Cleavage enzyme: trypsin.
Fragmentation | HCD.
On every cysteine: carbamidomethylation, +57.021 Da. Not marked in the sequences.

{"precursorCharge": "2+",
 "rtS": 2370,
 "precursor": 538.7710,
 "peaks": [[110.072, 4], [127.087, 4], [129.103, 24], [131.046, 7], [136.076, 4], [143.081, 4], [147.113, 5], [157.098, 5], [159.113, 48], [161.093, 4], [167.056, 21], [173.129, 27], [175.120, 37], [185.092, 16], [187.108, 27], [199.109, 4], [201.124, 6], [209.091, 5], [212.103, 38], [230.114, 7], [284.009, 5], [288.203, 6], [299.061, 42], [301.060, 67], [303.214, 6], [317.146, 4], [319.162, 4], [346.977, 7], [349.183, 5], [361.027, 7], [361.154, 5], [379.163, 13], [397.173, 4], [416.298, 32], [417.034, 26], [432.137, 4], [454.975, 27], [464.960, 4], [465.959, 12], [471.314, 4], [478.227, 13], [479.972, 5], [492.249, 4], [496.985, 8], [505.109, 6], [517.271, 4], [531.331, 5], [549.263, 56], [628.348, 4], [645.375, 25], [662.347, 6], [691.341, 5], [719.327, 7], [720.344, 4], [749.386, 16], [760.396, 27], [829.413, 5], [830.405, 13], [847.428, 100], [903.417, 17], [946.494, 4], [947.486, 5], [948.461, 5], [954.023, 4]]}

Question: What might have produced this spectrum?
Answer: [+43.0058]-SVSDNDIRK
Assignment confidence: secure

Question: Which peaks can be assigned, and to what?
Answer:
847.43 y7
212.10 b2-H2O
416.30 y3
760.40 y6
645.38 y5
129.10 y1-H2O
830.41 y7-NH3
230.11 b2
131.05 b1
303.21 y2
531.33 y4
829.41 y7-H2O
147.11 y1
628.35 y5-NH3
946.49 y8
317.15 b3
432.14 internal-SDND

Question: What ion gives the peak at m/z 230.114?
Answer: It is b2 at m/z 230.114: the first 2 residues (SV), charge 1+.

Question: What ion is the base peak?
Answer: The peak at m/z 847.428 is assigned to y7, which represents the last 7 residues (SDNDIRK), charge 1+.

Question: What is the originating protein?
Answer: Transitional endoplasmic reticulum ATPase (VCP, P55072), residues 746 to 754.

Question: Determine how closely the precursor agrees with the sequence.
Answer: Theoretical m/z 538.7702; mass error +1.5 ppm.